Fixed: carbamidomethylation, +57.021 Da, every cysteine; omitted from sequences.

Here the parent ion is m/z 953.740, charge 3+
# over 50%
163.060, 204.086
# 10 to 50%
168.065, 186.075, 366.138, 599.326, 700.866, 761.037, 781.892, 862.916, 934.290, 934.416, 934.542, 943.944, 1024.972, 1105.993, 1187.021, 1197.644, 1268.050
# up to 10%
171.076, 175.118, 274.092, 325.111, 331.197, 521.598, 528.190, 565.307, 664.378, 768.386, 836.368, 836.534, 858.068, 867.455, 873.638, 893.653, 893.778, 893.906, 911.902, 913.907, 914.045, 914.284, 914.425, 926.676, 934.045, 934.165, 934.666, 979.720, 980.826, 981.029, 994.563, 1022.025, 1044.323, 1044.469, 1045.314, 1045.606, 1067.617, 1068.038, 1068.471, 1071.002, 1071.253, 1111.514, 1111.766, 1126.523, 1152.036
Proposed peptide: NVTLHVPSK, glycosylated (about 1865 Da of glycan, composition uncertain)
Match confidence: 90%
Other candidates: none
Measured neutral mass: 2858.198 Da
Identified fragments: 168.065 [oxonium HexNAc-2H2O]; 186.075 [oxonium HexNAc-H2O]; 204.086 [oxonium HexNAc]; 331.197 [y3]; 366.138 [oxonium HexHexNAc]; 521.598 [Y3+++]; 528.190 [oxonium Hex2HexNAc]; 565.307 [b5]; 599.326 [Y1++]; 664.378 [b6]; 700.866 [Y2++]; 781.892 [Y3++]; 862.916 [Y4++]; 943.944 [Y5++]; 994.563 [Y0]; 1197.644 [Y1]

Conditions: Enzyme used for proteolysis: trypsin. MS/MS fragmentation: HCD.